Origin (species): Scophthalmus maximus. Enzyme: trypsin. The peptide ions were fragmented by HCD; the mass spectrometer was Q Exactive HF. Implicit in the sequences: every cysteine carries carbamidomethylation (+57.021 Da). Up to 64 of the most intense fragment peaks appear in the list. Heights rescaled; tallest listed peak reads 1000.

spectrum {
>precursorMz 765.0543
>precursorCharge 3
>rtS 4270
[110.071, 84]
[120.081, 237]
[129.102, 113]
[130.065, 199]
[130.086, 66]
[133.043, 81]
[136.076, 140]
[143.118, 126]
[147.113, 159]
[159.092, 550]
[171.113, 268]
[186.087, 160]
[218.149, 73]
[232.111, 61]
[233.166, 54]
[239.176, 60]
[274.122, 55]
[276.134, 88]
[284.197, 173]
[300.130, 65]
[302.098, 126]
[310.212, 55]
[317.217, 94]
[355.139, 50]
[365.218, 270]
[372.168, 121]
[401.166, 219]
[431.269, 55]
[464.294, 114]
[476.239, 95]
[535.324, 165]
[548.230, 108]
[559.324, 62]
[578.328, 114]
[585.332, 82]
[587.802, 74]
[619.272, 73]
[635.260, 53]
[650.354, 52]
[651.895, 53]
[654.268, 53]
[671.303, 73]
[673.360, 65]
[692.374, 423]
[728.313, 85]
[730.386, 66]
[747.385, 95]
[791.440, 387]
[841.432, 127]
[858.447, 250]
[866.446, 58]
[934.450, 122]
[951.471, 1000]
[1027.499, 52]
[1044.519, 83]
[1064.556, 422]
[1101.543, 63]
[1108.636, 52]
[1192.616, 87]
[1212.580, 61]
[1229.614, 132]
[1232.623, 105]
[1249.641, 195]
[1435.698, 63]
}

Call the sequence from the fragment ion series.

Precursor m/z 765.0543 at 3+ works out to 2292.141 Da neutral mass.

Series: y; read from: C-terminus; start: water plus a proton (19.018):
y1 147.113: +128.095 = K
y3 317.217: +170.104 = tentatively A + V, or G + L/I, order unknown
y4 464.294: +147.077 = F
y5 578.328: +114.034 = N
y6 692.374: +114.046 = N
y7 791.440: +99.066 = V
y8 951.471: +160.031 = C(+57.02)
y9 1064.556: +113.085 = L/I
y10 1192.616: +128.060 = Q
y11 1249.641: +57.025 = G
MH+ minus the last y ion: 1043.51 = a gap (residues unknown)

b series from the N-terminal end, starting value H+ (1.007):
b2 171.113: +170.106 = tentatively A + V, or G + L/I, order unknown
b3 284.197: +113.084 = L/I
b4 431.269: +147.072 = F
b5 559.324: +128.055 = Q
b6 673.360: +114.036 = N
b7 730.386: +57.026 = G
b8 858.447: +128.061 = Q
b9 1044.519: +186.072 = W
b10 1101.543: +57.024 = G
b11 1229.614: +128.071 = Q

That gives [170.106 Da]LFQNGQWGQLCVNNF[170.104 Da]K; these steps do not settle the rest. L stands for leucine or isoleucine, which have the same mass.

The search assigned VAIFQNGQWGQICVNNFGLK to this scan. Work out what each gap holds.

Gap 170.106 -> VA (170.106)
Gap 170.104 -> GL (170.106)
The peptide's calculated mass is 2292.147 Da.

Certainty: 99%
Fragment matches:
147.113 → y1
317.217 → y3
464.294 → y4
578.328 → y5
692.374 → y6
791.440 → y7
951.471 → y8
476.239 → y8^2+
1064.556 → y9
1192.616 → y10
1249.641 → y11
1435.698 → y12
171.113 → b2
284.197 → b3
431.269 → b4
559.324 → b5
673.360 → b6
730.386 → b7
858.447 → b8
1044.519 → b9
1101.543 → b10
1229.614 → b11
129.102 → y1-H2O
130.086 → y1-NH3
934.450 → y8-NH3
1232.623 → y11-NH3
841.432 → b8-NH3
1027.499 → b9-NH3
1212.580 → b11-NH3
143.118 → a2
186.087 → int(GQ)
274.122 → int(IC)
276.134 → int(FQ)
300.130 → int(QNG)
372.168 → int(GQW)
120.081 → F immonium
133.043 → C(cam) immonium
159.092 → W immonium